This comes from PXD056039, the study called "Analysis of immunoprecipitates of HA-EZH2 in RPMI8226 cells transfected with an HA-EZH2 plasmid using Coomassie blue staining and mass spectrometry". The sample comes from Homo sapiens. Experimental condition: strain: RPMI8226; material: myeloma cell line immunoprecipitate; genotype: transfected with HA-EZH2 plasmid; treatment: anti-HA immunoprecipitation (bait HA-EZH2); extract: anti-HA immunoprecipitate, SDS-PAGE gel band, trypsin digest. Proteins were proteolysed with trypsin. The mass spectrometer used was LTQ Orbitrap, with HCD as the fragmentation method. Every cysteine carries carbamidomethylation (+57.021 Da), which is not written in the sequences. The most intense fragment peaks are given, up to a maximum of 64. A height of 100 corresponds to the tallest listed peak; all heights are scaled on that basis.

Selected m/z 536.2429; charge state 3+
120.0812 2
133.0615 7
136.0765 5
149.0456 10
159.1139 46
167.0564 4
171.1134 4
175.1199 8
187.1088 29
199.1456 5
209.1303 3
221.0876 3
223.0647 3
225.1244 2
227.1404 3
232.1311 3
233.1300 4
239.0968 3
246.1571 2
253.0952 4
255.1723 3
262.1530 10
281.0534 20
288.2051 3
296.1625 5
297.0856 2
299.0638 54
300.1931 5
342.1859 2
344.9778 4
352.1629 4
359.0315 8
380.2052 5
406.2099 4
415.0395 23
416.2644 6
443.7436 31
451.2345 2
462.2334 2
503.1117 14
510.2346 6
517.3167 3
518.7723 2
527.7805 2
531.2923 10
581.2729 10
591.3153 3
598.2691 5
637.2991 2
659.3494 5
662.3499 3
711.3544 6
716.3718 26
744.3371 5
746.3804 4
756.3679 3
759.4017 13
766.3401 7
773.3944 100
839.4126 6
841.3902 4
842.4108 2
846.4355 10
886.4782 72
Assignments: 175.12 [y1+ +R], 510.23 [y4+ +GYD], 581.27 [y5+ +A], 744.34 [y6+ +Y], 841.39 [y7+ +P], 253.10 [b2+ +DH], 352.16 [b3+ +V], 451.23 [b4+ +V], 637.30 [b6+ +EG], 766.34 [b7+ +E], 136.08 [imm Y]
Best hit: DHVVEGEPYAGYDR [90%]
Modified residues: none
Monoisotopic mass: 1605.7059 Da
Mass error: +0.6 ppm
Backbone bonds with an ion: 9 of 13
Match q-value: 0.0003
From protein: Glycosaminoglycan xylosylkinase (FAM20B, O75063)
Observed mass: 1605.707 Da
Order not shown by the fragments: D1-H2, E5-G6, G11-D13
Further peaks fit a co-eluting peptide: SVLGGQDQLR [z=2] - 187.11 [b2+], 288.21 [y2+], 300.19 [b3+], 416.26 [y3+], 531.29 [y4+], 659.35 [y5+], 716.37 [y6+], 773.39 [y7+], 886.48 [y8+]